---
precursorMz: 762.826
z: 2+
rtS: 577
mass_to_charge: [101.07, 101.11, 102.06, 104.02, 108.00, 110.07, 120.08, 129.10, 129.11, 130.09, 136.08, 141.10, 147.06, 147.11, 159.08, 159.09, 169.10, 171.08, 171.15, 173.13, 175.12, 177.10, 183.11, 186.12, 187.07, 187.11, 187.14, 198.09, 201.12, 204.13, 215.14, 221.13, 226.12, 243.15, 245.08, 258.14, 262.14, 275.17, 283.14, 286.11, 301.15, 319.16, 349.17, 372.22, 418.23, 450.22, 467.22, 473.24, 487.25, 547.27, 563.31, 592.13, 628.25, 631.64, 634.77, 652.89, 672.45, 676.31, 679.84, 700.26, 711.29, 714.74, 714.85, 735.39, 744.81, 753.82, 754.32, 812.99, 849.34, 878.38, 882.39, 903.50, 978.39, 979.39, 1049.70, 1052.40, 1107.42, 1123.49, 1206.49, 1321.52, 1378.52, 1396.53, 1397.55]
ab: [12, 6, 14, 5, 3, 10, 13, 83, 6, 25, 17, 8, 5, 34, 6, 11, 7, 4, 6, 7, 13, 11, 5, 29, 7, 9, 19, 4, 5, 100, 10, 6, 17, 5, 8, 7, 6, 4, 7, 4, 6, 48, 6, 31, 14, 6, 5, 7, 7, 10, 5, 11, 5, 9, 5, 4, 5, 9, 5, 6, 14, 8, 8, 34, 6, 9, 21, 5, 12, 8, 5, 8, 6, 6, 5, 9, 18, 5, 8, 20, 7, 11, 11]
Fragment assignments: y1 +K 147.11 | y2 +G 204.13 | y3 +D 319.16 | y4 +V 418.23 | y5 +E 547.27 | y6 +E 676.31 | y8 +SD 878.38 | y9 +C(pam) 1052.40 | b2 +KG 186.12 | b5 +TGE 473.24 | b8 +C(pam)SD 849.34 | b9 +E 978.39 | b10 +E 1107.42 | b11 +V 1206.49 | b12 +D 1321.52 | b13 +G 1378.52 | y1-H2O 129.10 | y1-NH3 130.09 | y2-NH3 187.11 | y3-H2O 301.15 | b2-NH3 169.10 | a1 101.11 | precursor-H2O++ 753.82 | precursor-NH3++ 754.32 | internal GT 159.08 | internal GE 187.07 | internal DE 245.08 | Imm-E 102.06
Plausible peptides:
#1 KGTGEC(pam)SDEEVDGK (90%)
Calculated monoisotopic mass: 1523.6410 Da
Species: Pteropus alecto
Neutral mass: 1523.637 Da
Stretches of unproven order: K1-G2, T3-E5, S7-D8

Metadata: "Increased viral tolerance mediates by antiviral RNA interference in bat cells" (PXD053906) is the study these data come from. Organism: Pteropus alecto. PaKi cells infected with SINV-GFP (MOI 0.5, 24 h); lysates immunoprecipitated with J2 anti-dsRNA or IgG on Protein A/G beads, eluted in SDS buffer; nanoLC-MS/MS on Easy-nLC 1000 with Q Exactive; label-free intensity quantification. The sample: strain: PaKi (bat kidney cell line); material: cell lysate immunoprecipitate; treatment: Sindbis virus (SINV-GFP) infection; dose: MOI 0.5; time: 24 h post infection; extract: J2 anti-dsRNA antibody pull-down. Protease used: trypsin. The spectra come from Q Exactive HF, and fragmentation was by HCD.